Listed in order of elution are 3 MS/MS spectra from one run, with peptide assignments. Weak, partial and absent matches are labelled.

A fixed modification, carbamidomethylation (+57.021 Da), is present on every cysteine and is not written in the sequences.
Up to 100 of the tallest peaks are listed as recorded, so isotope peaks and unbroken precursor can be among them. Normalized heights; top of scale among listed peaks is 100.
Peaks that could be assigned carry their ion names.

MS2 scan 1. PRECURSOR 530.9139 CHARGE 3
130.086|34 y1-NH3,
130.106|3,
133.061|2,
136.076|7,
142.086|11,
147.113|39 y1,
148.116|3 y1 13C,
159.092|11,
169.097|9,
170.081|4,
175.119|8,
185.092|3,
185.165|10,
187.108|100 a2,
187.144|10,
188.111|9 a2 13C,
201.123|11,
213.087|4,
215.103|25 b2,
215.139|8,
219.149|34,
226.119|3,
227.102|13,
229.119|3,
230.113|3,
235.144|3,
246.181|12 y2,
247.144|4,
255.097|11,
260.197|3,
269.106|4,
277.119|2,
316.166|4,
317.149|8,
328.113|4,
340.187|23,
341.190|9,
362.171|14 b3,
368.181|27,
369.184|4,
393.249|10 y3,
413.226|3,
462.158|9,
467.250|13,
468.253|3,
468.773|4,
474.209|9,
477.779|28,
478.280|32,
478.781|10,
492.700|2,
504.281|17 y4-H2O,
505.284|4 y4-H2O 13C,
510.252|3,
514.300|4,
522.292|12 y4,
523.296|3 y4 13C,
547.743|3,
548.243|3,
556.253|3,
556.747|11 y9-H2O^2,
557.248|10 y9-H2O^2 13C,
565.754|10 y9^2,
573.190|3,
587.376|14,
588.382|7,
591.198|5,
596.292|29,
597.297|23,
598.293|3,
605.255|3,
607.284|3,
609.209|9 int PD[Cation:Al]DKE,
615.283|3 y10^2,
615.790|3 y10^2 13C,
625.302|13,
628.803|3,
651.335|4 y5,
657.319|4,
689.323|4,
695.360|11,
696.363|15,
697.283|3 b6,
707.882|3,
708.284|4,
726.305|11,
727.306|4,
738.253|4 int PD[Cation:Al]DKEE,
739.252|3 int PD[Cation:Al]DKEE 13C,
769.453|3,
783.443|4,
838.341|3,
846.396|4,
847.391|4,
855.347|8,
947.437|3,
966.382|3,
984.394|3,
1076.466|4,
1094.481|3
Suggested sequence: DVFVPDDKEEFVK, carrying an aluminium ion in place of three protons (+23.958 Da) at an undetermined site 90%
Taxon: Mus musculus
Precursor neutral mass: 1589.720 Da

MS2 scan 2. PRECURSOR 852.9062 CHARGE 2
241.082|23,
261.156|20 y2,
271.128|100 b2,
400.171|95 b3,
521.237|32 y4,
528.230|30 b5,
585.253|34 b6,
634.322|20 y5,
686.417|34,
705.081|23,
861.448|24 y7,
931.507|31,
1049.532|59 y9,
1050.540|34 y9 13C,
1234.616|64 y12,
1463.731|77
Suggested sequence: [Formyl]-LEEAGGATSVQIEMNK 90%
Calculated mass: 1703.8036 Da
Bond coverage: 10 of 15
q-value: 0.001
Precursor neutral mass: 1703.798 Da

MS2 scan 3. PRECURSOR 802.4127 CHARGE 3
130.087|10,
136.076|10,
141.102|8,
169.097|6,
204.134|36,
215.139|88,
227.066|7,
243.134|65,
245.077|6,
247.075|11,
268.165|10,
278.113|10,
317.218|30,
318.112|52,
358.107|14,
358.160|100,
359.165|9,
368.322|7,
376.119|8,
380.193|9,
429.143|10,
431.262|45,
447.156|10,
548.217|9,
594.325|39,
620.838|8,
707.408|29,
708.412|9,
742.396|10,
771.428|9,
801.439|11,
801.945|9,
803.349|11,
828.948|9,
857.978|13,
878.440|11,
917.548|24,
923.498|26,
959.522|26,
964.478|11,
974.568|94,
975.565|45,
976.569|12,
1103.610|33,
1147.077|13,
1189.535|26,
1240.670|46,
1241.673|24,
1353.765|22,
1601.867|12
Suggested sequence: unassigned
Precursor neutral mass: 2404.216 Da

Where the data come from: The sample material stems from Mus musculus. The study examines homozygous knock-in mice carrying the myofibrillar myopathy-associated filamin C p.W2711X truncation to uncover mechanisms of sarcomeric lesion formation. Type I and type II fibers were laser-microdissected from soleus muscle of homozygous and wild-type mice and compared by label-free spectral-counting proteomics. Sample conditions: material: soleus muscle fiber sarcoplasm, laser-microdissected; extract: tryptic digest. The peptides come from proteins digested with trypsin. Spectrometer: Q Exactive.